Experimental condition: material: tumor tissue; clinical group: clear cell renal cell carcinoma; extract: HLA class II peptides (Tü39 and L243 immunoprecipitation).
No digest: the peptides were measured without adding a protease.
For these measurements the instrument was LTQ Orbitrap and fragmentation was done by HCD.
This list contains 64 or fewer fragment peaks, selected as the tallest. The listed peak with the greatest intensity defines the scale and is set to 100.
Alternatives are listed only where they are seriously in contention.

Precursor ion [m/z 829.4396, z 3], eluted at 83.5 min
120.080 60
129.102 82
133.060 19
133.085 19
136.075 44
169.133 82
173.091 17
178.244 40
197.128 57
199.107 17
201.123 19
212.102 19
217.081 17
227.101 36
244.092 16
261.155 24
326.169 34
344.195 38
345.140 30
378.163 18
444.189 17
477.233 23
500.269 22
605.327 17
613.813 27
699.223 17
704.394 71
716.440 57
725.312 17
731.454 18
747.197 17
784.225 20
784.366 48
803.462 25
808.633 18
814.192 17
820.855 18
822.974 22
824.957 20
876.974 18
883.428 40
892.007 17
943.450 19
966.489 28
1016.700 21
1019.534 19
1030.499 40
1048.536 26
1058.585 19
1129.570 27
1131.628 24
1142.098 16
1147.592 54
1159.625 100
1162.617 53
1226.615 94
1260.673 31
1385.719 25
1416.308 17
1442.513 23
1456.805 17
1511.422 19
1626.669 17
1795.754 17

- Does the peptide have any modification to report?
  Modified: yes (oxidation on M17).

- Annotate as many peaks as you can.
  {"133.06": "y1", "261.16": "y2", "784.37": "y6", "883.43": "y7", "1030.50": "y8", "1129.57": "y9", "1226.62": "y10", "613.81": "y10^2+", "605.33": "b5", "704.39": "b6", "803.46": "b7", "1019.53": "b9", "1147.59": "b10", "1260.67": "b11", "1456.81": "b13", "1162.62": "y10-CH4SO", "326.17": "b3-NH3", "344.20": "int(PVF)", "345.14": "int(TDQ)", "378.16": "int(DVY)", "477.23": "int(DVYV)", "120.08": "F immonium", "136.08": "Y immonium"}

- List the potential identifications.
  VKDVYVVTDQIPVFVTM[Oxidation]FQKN - 0.99

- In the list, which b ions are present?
  b5, b6, b7, b9, b10, b11 and b13.

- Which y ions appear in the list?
  y1, y2, y6, y7, y8, y9 and y10.

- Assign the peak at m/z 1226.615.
  m/z 1226.615 is assigned as y10, that is, the last 10 residues (PVFVTMFQKN), charge 1+.

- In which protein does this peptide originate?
  Transmembrane glycoprotein NMB (GPNMB, Q14956), residues 226 to 246.